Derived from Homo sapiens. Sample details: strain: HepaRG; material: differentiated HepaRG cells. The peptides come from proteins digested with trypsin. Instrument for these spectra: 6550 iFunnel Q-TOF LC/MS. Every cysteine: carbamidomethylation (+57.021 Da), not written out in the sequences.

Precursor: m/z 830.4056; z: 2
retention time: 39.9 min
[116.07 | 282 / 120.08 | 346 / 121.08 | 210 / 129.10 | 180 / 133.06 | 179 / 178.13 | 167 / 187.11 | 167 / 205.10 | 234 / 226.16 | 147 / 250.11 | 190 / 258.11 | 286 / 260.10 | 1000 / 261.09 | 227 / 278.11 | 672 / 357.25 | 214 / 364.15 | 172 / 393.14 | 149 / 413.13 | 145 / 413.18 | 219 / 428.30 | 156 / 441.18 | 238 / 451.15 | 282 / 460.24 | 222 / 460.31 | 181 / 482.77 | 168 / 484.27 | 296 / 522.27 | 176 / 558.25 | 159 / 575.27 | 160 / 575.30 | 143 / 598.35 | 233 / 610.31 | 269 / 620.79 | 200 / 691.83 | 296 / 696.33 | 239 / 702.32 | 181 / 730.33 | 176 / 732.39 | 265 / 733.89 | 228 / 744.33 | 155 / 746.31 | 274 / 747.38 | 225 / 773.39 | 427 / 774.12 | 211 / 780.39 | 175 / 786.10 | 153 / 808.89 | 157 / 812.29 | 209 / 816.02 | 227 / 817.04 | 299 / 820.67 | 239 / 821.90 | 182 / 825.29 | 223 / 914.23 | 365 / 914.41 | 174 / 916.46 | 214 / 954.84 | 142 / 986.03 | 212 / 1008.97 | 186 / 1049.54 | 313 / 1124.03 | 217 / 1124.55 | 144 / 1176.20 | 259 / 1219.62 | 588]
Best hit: no peptide assigned
Precursor neutral mass: 1658.797 Da